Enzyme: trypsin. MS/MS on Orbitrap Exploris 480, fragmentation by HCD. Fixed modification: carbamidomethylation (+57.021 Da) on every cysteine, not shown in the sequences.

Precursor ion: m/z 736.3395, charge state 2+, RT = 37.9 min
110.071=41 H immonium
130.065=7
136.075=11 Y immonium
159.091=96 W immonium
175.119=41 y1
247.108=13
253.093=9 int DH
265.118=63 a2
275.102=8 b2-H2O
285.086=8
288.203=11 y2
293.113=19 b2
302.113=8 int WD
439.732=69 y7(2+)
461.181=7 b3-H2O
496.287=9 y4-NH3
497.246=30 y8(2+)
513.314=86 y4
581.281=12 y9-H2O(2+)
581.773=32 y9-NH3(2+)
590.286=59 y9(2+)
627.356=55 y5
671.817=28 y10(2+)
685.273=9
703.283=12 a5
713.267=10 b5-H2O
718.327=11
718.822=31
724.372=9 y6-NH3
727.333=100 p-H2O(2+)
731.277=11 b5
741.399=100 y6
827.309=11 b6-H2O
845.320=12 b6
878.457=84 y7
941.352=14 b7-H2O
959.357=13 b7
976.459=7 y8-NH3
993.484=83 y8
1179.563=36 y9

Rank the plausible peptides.
EYWDHNNPQIR [very high, 99%]